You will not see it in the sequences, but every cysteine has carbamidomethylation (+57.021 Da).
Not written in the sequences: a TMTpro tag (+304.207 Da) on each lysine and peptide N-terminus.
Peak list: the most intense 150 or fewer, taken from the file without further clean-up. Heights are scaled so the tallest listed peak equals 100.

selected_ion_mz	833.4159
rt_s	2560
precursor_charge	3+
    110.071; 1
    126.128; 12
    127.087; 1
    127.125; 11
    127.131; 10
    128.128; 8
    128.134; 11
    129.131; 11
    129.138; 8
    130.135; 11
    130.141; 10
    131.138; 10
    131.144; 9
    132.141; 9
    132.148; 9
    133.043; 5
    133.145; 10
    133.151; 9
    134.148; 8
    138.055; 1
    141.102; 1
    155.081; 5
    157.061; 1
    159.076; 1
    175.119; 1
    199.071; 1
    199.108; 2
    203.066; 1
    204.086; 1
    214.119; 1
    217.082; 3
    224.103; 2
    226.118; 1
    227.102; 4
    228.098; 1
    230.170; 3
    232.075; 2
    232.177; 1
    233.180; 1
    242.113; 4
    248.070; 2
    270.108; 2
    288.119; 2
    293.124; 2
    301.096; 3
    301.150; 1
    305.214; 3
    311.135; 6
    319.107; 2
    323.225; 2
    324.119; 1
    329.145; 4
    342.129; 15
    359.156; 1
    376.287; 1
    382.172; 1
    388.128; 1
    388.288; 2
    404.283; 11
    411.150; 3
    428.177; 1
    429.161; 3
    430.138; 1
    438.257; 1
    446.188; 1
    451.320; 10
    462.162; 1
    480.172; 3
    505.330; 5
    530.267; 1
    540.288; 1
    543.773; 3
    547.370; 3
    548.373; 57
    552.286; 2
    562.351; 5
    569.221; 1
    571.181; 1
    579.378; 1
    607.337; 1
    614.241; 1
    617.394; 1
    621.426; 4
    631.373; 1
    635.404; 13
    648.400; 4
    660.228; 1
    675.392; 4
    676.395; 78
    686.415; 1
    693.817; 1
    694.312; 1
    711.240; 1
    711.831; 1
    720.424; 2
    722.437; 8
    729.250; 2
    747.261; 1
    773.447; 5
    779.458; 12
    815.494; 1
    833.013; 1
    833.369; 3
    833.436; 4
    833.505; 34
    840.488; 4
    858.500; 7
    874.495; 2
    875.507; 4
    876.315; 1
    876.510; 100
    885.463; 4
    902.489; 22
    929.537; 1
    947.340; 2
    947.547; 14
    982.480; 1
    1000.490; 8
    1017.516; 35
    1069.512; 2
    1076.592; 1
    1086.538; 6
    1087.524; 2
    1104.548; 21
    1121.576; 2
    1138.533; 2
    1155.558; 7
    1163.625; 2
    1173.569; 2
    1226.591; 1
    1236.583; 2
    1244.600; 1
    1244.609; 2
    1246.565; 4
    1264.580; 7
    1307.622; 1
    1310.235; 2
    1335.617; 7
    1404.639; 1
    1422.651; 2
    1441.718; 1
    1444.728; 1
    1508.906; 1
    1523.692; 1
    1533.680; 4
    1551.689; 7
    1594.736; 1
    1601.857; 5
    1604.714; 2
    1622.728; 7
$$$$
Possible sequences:
1. VTGNPEDSCASEAPGSSPK: very strong, 99%
Elemental formula: C91[13C]14H170N24[15N]4O39S
Calculated mass: 2497.2252 Da
Share of listed intensity explained: 82%
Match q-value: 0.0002
Protein match: RCG62287 (Cys1, A6HAY0)
Stretches of unproven order: none
Fragment assignments:
m/z 451.320: y1
m/z 548.373: y2
m/z 635.404: y3
m/z 722.437: y4
m/z 779.458: y5
m/z 876.510: y6
m/z 947.547: y7
m/z 1076.592: y8
m/z 1163.625: y9
m/z 404.283: b1
m/z 505.330: b2
m/z 562.351: b3
m/z 676.395: b4
m/z 773.447: b5
m/z 902.489: b6
m/z 1017.516: b7
m/z 1104.548: b8
m/z 1264.580: b9
m/z 1335.617: b10
m/z 1422.651: b11
m/z 1551.689: b12
m/z 1622.728: b13
m/z 617.394: y3-H2O
m/z 858.500: y6-H2O
m/z 929.537: y7-H2O
m/z 885.463: b6-NH3
m/z 1000.490: b7-NH3
m/z 1086.538: b8-H2O
m/z 1087.524: b8-NH3
m/z 1246.565: b9-H2O
m/z 1404.639: b11-H2O
m/z 1533.680: b12-H2O
m/z 1604.714: b13-H2O
m/z 376.287: a1
m/z 648.400: a4
m/z 874.495: a6
m/z 1236.583: a9
m/z 1307.622: a10
m/z 1523.692: a12
m/z 1594.736: a13
m/z 127.087: internal PG-CO
m/z 155.081: internal PG
m/z 159.076: internal TG
m/z 199.071: internal SE-H2O
m/z 199.108: internal PE-CO
m/z 203.066: internal DS
m/z 217.082: internal SE
m/z 224.103: internal PGS-H2O
m/z 226.118: internal APG
m/z 227.102: internal PE
m/z 232.075: internal CA
m/z 242.113: internal PGS
m/z 248.070: internal SC
m/z 270.108: internal ASE-H2O
m/z 288.119: internal ASE
m/z 301.096: internal SCA-H2O
m/z 319.107: internal SCA
m/z 324.119: internal PED-H2O
m/z 329.145: internal PGSS
m/z 342.129: internal PED
m/z 359.156: internal ASEA
m/z 429.161: internal PEDS
m/z 660.228: internal PEDSCA
m/z 133.043: immonium C(cam)
m/z 305.214: intact tag
m/z 126.128: reporter
m/z 127.125: reporter
m/z 127.131: reporter
m/z 128.128: reporter
m/z 128.134: reporter
m/z 129.131: reporter
m/z 129.138: reporter
m/z 130.135: reporter
m/z 130.141: reporter
m/z 131.138: reporter
m/z 131.144: reporter
m/z 132.141: reporter
m/z 132.148: reporter
m/z 133.145: reporter
m/z 133.151: reporter
m/z 134.148: reporter

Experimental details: The sample under study is from Rattus norvegicus. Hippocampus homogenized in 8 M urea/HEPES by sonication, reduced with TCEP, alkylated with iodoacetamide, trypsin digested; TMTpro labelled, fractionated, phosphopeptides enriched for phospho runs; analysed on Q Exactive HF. The sample: material: hippocampus; time: young adult (8 weeks old at start); tmt mix: ethanol gavage and water gavage rats; fraction: 16. Digestion of the proteins employed trypsin. The mass spectrometer was Q Exactive HF.